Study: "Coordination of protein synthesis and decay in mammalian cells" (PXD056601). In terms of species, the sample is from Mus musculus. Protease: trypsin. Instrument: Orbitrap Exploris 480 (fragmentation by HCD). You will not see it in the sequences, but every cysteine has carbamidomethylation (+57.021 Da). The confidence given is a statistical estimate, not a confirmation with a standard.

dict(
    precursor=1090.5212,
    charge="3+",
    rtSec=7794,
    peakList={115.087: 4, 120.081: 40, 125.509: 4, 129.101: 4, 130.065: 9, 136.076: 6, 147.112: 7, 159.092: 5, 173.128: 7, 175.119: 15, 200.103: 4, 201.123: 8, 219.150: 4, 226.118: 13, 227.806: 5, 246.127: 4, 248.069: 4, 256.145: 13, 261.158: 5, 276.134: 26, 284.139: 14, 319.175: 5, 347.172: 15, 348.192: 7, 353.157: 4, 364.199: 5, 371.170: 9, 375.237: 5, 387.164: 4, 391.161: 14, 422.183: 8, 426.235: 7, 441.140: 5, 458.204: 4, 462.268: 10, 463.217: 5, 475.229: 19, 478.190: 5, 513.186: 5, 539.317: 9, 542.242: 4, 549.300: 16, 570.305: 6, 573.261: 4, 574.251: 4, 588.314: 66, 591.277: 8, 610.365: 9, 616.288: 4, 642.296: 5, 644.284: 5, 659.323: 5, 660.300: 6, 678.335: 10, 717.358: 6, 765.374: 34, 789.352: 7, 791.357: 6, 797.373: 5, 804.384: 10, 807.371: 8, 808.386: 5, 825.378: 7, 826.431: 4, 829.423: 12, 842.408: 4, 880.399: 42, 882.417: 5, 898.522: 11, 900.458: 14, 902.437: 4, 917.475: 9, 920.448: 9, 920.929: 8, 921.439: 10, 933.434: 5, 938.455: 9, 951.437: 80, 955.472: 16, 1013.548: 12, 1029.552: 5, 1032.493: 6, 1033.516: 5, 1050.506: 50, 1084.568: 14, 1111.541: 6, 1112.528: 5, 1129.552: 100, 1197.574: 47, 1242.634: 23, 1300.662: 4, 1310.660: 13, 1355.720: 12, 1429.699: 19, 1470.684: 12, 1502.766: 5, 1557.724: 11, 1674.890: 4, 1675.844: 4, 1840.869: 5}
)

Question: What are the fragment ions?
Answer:
175.119: y1
375.237: y3
462.268: y4
549.300: y5
678.335: y6
765.374: y7
880.399: y8
951.437: y9
1050.506: y10
1197.574: y11
1310.660: y12
1470.684: y13
1557.724: y14
1840.869: y16
920.929: y16^2
276.134: b3
347.172: b4
475.229: b5
659.323: b7
829.423: b9
900.458: b10
1013.548: b11
1084.568: b12
1300.662: b14
1429.699: b15
933.434: y9-H2O
1032.493: y10-H2O
458.204: b5-NH3
642.296: b7-NH3
319.175: a4
173.128: internal TV-CO
200.103: internal AQ
201.123: internal TV
226.118: internal QP
248.069: internal SC
256.145: internal PW-CO
261.158: internal LF
284.139: internal PW
371.170: internal PWS
426.235: internal PSGLA
539.317: internal PSGLAL
644.284: internal PWSCL
791.357: internal PWSCLF
120.081: imm F
159.092: imm W
921.439: y16^2 isotope

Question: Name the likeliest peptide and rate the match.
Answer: AGFAQPSGLALASEEPWSCLFVADSESSTVR - almost certain, 99%

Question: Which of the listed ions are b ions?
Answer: b3, b4, b5, b7, b9, b10, b11, b12, b14 and b15.

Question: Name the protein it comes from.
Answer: NHL repeat-containing protein 2 (Nhlrc2, Q8BZW8), residues 407 to 437.

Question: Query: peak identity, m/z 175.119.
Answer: The peak at m/z 175.119 comes from y1, that is, the last residue (R), charge 1+.